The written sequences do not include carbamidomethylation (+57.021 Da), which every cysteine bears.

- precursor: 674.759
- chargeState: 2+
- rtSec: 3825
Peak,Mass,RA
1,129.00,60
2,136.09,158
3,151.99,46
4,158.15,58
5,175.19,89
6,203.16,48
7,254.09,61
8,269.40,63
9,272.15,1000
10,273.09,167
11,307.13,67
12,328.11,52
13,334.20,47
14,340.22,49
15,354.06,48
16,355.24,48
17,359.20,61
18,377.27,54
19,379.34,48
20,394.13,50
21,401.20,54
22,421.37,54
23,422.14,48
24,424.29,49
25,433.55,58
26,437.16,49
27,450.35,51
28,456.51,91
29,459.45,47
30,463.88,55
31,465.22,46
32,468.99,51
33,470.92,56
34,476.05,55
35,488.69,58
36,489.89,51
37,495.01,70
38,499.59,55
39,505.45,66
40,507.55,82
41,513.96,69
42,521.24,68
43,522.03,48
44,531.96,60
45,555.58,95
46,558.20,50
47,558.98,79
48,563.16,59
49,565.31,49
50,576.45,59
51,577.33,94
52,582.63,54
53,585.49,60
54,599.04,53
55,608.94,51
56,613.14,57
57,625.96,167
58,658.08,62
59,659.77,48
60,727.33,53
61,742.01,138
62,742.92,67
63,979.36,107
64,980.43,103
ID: [Gln->pyro-Glu]-QGS[Phospho]PSSSMHDPR
Confidence: likely
Runners-up: [Gln->pyro-Glu]-QGSPS[Phospho]SSMHDPR, long shot; [Gln->pyro-Glu]-QGSPSS[Phospho]SMHDPR, long shot
The fragments leave the site open.
Taxon: Saccharomyces cerevisiae; Neutral mass: 1347.503 Da
Ion assignments (first sequence):
272.15 y2
625.96 precursor-H3PO4(2+)
979.36 b10-H3PO4
175.19 y1
507.55 y9(2+)
158.15 y1-NH3
727.33 b8-H3PO4
151.99 b2-NH3

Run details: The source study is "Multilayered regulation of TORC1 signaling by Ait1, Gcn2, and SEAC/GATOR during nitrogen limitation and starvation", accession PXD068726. Sample origin: Saccharomyces cerevisiae. The protein sample was treated with trypsin for digestion. Instrument of acquisition: Orbitrap Fusion Lumos. Fragments were measured at unit resolution, so match them within 0.5 m/z.